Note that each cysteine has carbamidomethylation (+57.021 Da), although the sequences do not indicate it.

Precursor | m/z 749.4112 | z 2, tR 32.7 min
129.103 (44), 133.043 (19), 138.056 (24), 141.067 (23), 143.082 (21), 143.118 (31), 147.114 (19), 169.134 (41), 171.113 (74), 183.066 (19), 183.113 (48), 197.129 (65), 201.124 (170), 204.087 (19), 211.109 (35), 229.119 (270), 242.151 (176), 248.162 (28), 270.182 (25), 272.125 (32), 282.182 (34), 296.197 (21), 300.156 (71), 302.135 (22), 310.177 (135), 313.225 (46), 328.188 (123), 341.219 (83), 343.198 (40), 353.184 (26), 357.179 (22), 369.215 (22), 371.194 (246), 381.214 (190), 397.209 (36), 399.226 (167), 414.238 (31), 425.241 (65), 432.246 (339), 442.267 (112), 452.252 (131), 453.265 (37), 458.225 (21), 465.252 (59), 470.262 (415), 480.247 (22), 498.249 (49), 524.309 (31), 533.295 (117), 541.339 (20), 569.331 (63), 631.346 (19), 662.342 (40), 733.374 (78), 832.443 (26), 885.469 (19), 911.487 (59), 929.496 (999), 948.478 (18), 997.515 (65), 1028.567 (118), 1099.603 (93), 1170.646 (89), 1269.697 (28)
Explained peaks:
  129.103 y1-H2O
  143.082 internal AA
  143.118 internal VA-CO
  147.114 y1
  169.134 internal VP-CO
  171.113 internal VA
  197.129 internal VP
  201.124 a2
  211.109 b2-H2O
  229.119 b2
  242.151 internal VAA
  248.162 y2
  270.182 internal VVA
  296.197 internal VPV
  300.156 internal VAE
  302.135 internal AET
  310.177 b3-H2O
  328.188 b3
  341.219 internal VVAA
  381.214 b4-H2O
  397.209 internal PVAE
  399.226 b4
  414.238 y4-H2O
  432.246 y4
  442.267 a5
  452.252 b5-H2O
  465.252 y9++
  470.262 b5
  533.295 y5
  541.339 a6
  569.331 b6
  662.342 y6
  733.374 y7
  832.443 y8
  911.487 y9-H2O
  929.496 y9
  1028.567 y10
  1099.603 y11
  1170.646 y12
Best match: EVVAAVPVAETPSTK
Assignment confidence: almost certain, 99%
Modifications: none
Formula: C66H112N16O23
Share of listed intensity explained: 82%
Backbone bonds with an ion: 12 of 14
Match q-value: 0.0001
Protein: Plasma membrane-associated cation-binding protein 2 (PCAP2, Q9LU05)
Residues: 130-144
Neutral mass: 1496.808 Da

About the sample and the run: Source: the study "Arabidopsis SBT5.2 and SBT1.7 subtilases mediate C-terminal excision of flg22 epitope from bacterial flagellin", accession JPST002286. Sample details: organism: Arabidopsis thaliana; strain: Columbia; material: submerged culture medium; genotype: wild type; medium: B5 liquid medium with 1% sucrose; extract: Lys-C/trypsin digest. Peptides were generated by digestion with trypsin. Setup: Q Exactive, HCD.